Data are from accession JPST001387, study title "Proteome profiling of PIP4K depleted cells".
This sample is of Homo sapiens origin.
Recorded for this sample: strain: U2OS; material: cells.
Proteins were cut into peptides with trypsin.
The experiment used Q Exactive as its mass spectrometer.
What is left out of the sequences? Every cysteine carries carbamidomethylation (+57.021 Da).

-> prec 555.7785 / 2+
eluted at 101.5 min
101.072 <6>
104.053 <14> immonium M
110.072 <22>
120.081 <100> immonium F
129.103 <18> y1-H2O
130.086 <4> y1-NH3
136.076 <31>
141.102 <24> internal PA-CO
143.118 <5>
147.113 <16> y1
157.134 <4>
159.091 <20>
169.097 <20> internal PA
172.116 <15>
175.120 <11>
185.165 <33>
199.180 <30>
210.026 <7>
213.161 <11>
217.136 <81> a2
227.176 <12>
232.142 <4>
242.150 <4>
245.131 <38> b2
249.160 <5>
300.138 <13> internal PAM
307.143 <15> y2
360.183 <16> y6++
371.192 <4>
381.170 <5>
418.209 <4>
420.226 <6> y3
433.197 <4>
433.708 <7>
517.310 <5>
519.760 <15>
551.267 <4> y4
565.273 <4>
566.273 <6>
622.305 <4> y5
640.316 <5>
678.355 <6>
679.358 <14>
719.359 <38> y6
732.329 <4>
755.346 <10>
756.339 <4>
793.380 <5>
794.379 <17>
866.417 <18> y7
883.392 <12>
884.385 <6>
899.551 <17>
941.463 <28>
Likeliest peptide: MLFPAMLCK (confidence 0.99)
Molecular formula: C50H83N11O11S3 | Calculated mass: 1109.5436 Da | Precursor mass error: -1.0 ppm | Intensity explained: 52% | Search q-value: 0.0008 | Taxon: Homo sapiens | Precursor neutral mass: 1109.542 Da | Specificity: one end was not made by the enzyme | Residues whose order the peaks leave open: M1-L2